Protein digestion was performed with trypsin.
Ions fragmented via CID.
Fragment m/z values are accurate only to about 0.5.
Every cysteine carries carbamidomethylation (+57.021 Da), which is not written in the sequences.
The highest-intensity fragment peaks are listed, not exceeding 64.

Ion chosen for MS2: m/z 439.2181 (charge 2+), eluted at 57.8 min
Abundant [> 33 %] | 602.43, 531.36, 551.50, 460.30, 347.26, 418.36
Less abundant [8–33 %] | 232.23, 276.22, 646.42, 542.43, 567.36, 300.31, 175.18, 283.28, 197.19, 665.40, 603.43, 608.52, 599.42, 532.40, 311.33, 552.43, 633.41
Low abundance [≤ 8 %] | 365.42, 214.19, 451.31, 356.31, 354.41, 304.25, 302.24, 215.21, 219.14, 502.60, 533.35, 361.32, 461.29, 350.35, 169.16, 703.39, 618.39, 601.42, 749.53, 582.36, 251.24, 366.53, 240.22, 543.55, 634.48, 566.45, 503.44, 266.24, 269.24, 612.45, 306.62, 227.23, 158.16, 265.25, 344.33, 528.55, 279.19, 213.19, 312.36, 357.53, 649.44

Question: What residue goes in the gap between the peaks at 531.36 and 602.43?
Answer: Observed 71.07, residue mass 71.04, matched to alanine (A).

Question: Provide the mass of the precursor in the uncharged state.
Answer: M = (m/z − 1.00728) × 2 = 876.422 Da.

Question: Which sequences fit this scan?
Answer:
  AGM(ox)AIWGR - 90%

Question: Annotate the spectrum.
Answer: 158.16 y(1)-NH3, 175.18 y(1), 214.19 y(2)-H2O, 232.23 y(2), 276.22 b(3), 347.26 b(4), 418.36 y(3), 460.30 b(5), 461.29 b(5) iso1, 531.36 y(4), 532.40 y(4) iso1, 602.43 y(5), 603.43 y(5) iso1, 618.39 a(6), 646.42 b(6), 703.39 b(7), 749.53 y(6)

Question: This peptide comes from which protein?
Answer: Phenylalanine--tRNA ligase beta subunit (pheT, Q6MMJ1, Bdellovibrio bacteriovorus), residues 606 to 613.

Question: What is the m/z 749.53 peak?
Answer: At m/z 749.53 the ion is y(6), which denotes the last 6 residues (MAIWGR), charge 1+.

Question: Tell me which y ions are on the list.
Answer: y1, y2, y3, y4, y5 and y6.